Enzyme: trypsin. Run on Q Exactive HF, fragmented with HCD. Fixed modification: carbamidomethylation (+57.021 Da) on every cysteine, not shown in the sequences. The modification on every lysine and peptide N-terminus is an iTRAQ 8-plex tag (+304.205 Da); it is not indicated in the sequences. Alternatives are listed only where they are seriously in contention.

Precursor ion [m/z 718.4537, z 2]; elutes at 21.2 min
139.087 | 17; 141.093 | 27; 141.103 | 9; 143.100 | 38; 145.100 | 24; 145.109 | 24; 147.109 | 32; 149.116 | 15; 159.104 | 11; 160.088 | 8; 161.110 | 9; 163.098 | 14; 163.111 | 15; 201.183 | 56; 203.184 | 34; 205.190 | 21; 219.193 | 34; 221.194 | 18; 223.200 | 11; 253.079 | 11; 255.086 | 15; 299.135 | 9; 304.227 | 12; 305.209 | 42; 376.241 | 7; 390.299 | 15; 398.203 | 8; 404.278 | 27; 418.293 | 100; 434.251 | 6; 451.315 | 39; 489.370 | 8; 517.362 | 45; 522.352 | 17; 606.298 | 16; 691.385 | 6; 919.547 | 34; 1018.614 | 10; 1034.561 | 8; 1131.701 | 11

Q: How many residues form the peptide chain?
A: The peptide has 8 residues.

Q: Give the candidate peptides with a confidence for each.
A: {"IVPSNVAK": "98%"}

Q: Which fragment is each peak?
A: y1 (451.32), y2 (522.35), y6 (919.55), y7 (1018.61), b1 (418.29), b2 (517.36), a1 (390.30), a2 (489.37), int(PSN) (299.14), int(VPSN) (398.20), intact tag (305.21)

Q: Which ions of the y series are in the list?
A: y1, y2, y6 and y7.